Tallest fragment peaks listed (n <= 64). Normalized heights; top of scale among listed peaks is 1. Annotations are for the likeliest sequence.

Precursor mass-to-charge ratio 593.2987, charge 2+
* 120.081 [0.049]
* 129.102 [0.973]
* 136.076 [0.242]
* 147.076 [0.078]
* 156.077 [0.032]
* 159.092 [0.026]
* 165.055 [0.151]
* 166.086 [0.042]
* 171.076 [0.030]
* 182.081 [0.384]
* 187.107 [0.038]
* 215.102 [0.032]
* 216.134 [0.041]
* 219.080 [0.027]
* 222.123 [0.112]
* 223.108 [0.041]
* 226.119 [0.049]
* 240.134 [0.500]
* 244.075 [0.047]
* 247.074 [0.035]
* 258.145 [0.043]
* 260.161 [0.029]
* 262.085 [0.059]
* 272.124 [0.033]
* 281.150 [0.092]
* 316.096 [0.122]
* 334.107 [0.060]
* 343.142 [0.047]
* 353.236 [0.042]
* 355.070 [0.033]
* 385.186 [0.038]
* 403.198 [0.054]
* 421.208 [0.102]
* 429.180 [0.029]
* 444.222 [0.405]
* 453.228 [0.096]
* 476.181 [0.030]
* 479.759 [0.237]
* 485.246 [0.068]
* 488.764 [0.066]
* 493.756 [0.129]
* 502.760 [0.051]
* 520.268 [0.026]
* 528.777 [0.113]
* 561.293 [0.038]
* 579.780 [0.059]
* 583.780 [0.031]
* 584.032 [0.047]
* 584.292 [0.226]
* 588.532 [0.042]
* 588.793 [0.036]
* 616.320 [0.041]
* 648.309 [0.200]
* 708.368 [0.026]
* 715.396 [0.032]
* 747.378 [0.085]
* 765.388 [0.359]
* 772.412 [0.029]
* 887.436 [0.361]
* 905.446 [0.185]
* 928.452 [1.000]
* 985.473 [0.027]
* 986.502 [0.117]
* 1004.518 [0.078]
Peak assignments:
  136.076 immonium Y
  182.081 y1+
  187.107 internal DV-CO
  215.102 internal DV
  240.134 b2-H2O+
  258.145 b2+
  272.124 internal VGD
  281.150 y2+
  403.198 b3-H2O+
  421.208 b3+
  444.222 b8-H2O++
  453.228 b8++
  493.756 b9-H2O++
  502.760 b9++
  520.268 y9-NH3++
  528.777 y9++
  584.292 precursor-H2O++
  616.320 b5-H2O+
  708.368 y6+
  715.396 b6-H2O+
  747.378 y7-H2O+
  765.388 y7+
  772.412 b7-H2O+
  887.436 b8-H2O+
  905.446 b8+
  928.452 y8+
  986.502 b9-H2O+
  1004.518 b9+
First choice: EKYGRVGDVY
Match probability: 0.99
Modified residues: none | Calculated mass: 1184.5826 Da | Mass error: +0.2 ppm | Bond coverage: 6 of 9 | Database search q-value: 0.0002 | Order not shown by the fragments: R5-D8

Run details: The sample material stems from Homo sapiens. Recorded for this sample: strain: HEK 293T; extract: chymotrypsin digest. Peptides were generated by digestion with chymotrypsin. Precursors were fragmented using HCD; instrument: Q Exactive.